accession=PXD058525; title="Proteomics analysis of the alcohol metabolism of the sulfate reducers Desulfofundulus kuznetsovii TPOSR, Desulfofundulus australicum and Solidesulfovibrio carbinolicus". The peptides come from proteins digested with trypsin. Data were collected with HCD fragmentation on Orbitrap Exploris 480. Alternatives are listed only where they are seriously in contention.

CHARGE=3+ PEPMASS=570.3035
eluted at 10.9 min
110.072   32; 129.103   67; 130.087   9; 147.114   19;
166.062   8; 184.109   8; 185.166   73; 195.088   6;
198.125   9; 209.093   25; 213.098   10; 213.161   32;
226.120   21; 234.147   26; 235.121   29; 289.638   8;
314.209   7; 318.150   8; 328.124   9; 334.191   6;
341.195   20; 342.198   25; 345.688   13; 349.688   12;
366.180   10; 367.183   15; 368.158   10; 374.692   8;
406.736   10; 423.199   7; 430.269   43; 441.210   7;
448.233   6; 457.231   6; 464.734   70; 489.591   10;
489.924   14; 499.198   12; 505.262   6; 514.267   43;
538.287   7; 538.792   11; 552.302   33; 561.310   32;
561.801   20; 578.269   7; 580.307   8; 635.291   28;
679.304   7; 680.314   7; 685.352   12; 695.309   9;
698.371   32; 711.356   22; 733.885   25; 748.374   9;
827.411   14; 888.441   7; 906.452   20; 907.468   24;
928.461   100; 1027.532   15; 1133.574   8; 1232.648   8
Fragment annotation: 213.098 y2, 328.124 y3, 441.210 y4, 578.269 y5, 289.638 y5 2+, 635.291 y6, 318.150 y6 2+, 748.374 y7, 374.692 y7 2+, 906.452 y9, 1133.574 y11, 1232.648 y12, 685.352 y13 2+, 733.885 y14 2+, 489.591 y14 3+, 345.688 b6 2+, 195.088 y2-H2O, 423.199 y4-H2O, 888.441 y9-H2O, 226.120 b2-NH3, 334.191 int(PHV), 366.180 int(HID), 448.233 int(PHVN), 110.072 imm H, 489.924 y14 3+ M+1
Candidate: NKPHVNIGTIGHIDHG, probability 99%
Modified residues: none; Molecular formula: C74H117N25O22; Precursor mass error: +4.8 ppm; Cleavages seen: 12 of 15; From protein: Elongation factor Tu (tuf, A0A4P6HN18); Position in protein: 9-24; Peptide ends: one end was not made by the enzyme; Order not shown by the fragments: N1-K2, G8-T9, H15-G16